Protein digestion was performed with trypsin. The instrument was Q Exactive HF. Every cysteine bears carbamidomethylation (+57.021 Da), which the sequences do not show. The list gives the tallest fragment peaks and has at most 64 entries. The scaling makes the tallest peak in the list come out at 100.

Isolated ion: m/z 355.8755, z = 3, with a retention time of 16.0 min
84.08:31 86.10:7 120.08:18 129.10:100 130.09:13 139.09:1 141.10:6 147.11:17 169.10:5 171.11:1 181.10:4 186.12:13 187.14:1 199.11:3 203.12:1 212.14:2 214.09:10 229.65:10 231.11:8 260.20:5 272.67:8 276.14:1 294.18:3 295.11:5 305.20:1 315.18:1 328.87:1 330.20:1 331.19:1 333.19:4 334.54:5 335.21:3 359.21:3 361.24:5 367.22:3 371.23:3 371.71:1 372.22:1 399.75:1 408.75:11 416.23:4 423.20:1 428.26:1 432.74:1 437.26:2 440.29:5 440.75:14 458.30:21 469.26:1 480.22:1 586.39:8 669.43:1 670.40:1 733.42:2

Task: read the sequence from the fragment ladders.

The 3+ precursor ion, m/z 355.8755, has neutral mass 1064.605 Da.

y series, read from the C-terminus, beginning at water plus a proton (19.018):
y1 147.11: +128.09 = K
y2 260.20: +113.09 = L/I
y3 361.24: +101.04 = T
y4 458.30: +97.06 = P
y5 586.39: +128.09 = K
y6 733.42: +147.03 = M(+15.99)
The last y ion falls 332.19 short of MH+, which corresponds to an unresolved gap

b ions, from the N-terminus, starting at a proton (1.007):
b2 186.12: +185.11 = perhaps G + K (order unknown)
b3 333.19: +147.07 = F
b4 480.22: +147.03 = M(+15.99)

Combined: [185.11]FM(ox)KPTLK. These steps give only the mass of each gap. L = Leu or Ile.

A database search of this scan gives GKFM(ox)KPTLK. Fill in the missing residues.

GK weighs 185.116, for the gap of 185.11.
The peptide's calculated mass is 1064.605 Da.

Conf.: 0.99
Assignments:
| m/z | ion |
|---|---|
| 84.08 | imm. K-NH3 |
| 86.10 | imm. L/I |
| 120.08 | imm. F |
| 129.10 | y1-H2O |
| 130.09 | y1-NH3 |
| 147.11 | y1 |
| 169.10 | b2-NH3 |
| 171.11 | int(PT-CO) |
| 181.10 | int(PT-H2O) |
| 186.12 | b2 |
| 199.11 | int(PT) |
| 229.65 | y4++ |
| 260.20 | y2 |
| 276.14 | int(M(ox)K) |
| 295.11 | int(FM(ox)) |
| 305.20 | a3 |
| 315.18 | b3-H2O |
| 333.19 | b3 |
| 334.54 | precursor-CH4SO+++ |
| 335.21 | y6-CH4SO++ |
| 361.24 | y3 |
| 367.22 | y6++ |
| 408.75 | y7-CH4SO++ |
| 416.23 | b4-CH4SO |
| 423.20 | int(KFM(ox)) |
| 440.29 | y4-H2O |
| 440.75 | y7++ |
| 458.30 | y4 |
| 480.22 | b4 |
| 586.39 | y5 |
| 669.43 | y6-CH4SO |
| 733.42 | y6 |